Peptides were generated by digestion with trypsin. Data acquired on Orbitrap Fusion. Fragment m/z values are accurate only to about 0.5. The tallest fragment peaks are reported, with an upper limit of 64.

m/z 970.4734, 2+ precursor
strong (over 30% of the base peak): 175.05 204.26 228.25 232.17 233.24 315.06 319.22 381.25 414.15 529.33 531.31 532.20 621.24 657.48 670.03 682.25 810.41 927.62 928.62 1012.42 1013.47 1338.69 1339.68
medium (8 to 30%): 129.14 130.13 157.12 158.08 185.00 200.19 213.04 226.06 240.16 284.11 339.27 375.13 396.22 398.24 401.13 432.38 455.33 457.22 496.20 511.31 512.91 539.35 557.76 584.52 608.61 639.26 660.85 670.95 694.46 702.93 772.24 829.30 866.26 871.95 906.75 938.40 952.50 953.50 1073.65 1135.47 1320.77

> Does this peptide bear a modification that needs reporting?
Negative.

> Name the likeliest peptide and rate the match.
VGAADSTPPADWDKPLDGK [99%]

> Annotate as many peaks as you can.
670.03 y12^2, 1338.69 y12, 529.33 y5, 1339.68 y12 isotope, 414.15 b5, 621.24 y11^2, 228.25 b3, 319.22 y3, 204.26 y2, 657.48 y6, 129.14 a2 or y1-H2O, 200.19 a3, 157.12 b2, 1073.65 y9, 511.31 y5-H2O, 1320.77 y12-H2O, 396.22 b5-H2O, 432.38 y4